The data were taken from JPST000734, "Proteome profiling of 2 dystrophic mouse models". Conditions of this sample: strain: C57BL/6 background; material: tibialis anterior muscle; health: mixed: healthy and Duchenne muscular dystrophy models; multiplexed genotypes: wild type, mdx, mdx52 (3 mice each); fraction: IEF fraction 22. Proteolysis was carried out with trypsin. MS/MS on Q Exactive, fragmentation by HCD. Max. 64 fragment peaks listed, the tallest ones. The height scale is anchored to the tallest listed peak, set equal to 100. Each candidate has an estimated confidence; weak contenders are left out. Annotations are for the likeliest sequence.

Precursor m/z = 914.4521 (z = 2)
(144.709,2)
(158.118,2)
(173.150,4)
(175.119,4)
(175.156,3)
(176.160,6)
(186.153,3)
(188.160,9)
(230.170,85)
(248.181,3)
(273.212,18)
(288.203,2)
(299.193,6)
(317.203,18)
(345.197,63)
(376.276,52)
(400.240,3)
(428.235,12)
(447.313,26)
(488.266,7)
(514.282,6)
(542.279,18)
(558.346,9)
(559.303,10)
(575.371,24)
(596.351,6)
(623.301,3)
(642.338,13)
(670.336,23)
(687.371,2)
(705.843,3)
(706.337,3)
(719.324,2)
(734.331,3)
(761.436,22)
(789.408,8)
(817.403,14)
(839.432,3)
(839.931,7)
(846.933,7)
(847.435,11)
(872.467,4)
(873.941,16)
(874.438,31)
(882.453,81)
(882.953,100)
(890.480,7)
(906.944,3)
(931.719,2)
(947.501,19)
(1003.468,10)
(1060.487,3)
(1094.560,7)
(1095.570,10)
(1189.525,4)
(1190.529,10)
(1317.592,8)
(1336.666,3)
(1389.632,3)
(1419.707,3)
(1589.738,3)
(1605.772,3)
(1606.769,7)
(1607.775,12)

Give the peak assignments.
376.28: y1 +K(tmt), 447.31: y2 +A, 575.37: y3 +Q, 761.44: y5 +GE, 890.48: y6 +E, 947.50: y7 +G, 1094.56: y8 +F, 1336.67: y10 +NQ, 345.20: b1 +(tmt)-D, 734.33: b4 +M(ox)NQ, 558.35: y3-17, 872.47: y6-18, 1419.71: y11-64, 428.24: b2-64, 542.28: b3-64, 670.34: b4-64, 817.40: b5-64, 1003.47: b7-64, 1060.49: b8-64, 1189.53: b9-64, 1317.59: b10-64, 317.20: a1, 706.34: a4, 882.45: prec-64^2+, 230.17: tag ion, 882.95: prec-64^2+ iso1

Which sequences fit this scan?
(tmt)-DM(ox)NQFGEGEQAK(tmt)
Conf.: 99%

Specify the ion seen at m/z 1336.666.
The peak at m/z 1336.666 is y10: the last 10 residues (NQFGEGEQAK), charge 1+.

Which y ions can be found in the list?
y1, y2, y3, y5, y6, y7, y8 and y10.

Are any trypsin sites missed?
Zero.

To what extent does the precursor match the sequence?
Against the calculated m/z of 914.4510, the error is +1.2 ppm.